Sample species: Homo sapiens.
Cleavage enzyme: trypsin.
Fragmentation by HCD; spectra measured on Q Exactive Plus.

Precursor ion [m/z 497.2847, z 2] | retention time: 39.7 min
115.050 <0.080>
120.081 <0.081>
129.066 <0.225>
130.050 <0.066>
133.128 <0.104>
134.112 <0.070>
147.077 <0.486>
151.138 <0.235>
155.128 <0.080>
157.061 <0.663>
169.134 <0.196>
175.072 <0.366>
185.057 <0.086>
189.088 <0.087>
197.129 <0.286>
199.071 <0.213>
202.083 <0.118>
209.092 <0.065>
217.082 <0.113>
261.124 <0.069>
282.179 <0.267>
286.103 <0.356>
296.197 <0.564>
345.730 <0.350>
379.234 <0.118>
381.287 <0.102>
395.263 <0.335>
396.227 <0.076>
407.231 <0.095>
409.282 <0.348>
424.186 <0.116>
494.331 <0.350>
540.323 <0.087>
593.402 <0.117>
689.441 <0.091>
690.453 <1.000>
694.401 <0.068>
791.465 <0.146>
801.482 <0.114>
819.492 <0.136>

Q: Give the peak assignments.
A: y1 +K(+4.03) (151.138), y2 +M (282.179), y3 +I (395.263), y4 +V (494.331), y5 +V (593.402), y6 +P (690.453), y6^2 (345.730), y7 +E (819.492), b2 +SS (175.072), y1-H2O (133.128), y1-NH3 (134.112), y7-H2O (801.482), b2-H2O (157.061), b3-H2O (286.103), a2 (147.077), internal PV-CO (169.134), internal SE-CO (189.088), internal PV (197.129), internal SE-H2O (199.071), internal SE (217.082), internal PVV (296.197), internal PVVI (409.282), internal PVVIM (540.323)

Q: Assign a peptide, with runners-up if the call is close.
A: SSEPVVIMK(+4.03) [99%]

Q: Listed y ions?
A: y1, y2, y3, y4, y5, y6 and y7.

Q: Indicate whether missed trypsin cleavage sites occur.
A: There are none.

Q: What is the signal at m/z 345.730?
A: The peak at m/z 345.730 is the ion y6^2, which here means the last 6 residues (PVVIMK), charge 2+.